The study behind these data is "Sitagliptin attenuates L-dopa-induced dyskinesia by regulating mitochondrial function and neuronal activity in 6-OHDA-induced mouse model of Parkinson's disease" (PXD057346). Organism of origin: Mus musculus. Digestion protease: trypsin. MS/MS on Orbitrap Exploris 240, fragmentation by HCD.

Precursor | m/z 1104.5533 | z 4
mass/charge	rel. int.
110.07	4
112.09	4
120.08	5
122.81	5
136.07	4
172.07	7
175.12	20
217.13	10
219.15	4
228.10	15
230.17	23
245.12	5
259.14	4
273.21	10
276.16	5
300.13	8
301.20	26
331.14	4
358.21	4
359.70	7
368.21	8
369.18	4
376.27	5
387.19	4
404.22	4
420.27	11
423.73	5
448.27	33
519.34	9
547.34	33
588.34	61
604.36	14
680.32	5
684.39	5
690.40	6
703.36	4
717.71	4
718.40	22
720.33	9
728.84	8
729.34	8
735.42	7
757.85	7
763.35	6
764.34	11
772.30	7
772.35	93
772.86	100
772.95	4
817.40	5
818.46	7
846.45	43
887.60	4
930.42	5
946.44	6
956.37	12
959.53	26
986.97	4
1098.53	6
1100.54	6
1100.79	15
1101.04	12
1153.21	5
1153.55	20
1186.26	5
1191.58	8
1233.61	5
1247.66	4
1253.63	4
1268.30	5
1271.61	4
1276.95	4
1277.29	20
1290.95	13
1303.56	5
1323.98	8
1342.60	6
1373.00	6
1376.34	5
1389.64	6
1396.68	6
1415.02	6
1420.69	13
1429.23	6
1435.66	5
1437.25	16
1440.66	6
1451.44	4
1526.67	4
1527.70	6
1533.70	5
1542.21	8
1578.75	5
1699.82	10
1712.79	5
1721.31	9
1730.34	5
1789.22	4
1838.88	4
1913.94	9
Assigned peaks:
ion	m/z
y1	175.12
y2	276.16
y3	404.22
y5	588.34
y6	703.36
y7	817.40
y8	946.44
y11 2+	680.32
y12 2+	728.84
y13 2+	772.35
b1	301.20
b2	448.27
b3	547.34
b4	604.36
b5	718.40
b6	846.45
b7	959.53
y2-NH3	259.14
y3-NH3	387.19
y11-NH3	1342.60
y12-NH3 2+	720.33
y13-NH3	1526.67
y13-H2O 2+	763.35
a1	273.21
a2	420.27
a3	519.34
a5	690.40
a6	818.46
internal GN	172.07
internal PF-CO	217.13
internal PF	245.12
internal GNQ	300.13
internal LPF	358.21
internal PC(cam)REND	772.30
immonium R-NH3	112.09
immonium F	120.08
immonium Y	136.07
whole tag	230.17
y12 2+ isotope	729.34
y13 2+ isotope	772.86
Top hit: (tmt)-AFVGNQLPFIGFTYFRENLLLSDSPPC(cam)RENDAIQTR [90%]
Theoretical neutral mass: 4414.2371 Da | Mass error: -12.0 ppm | Intensity explained: 61% | Protein: Rho-associated protein kinase 2 (Rock2, P70336) | Organism: Mus musculus | Precursor neutral mass: 4414.184 Da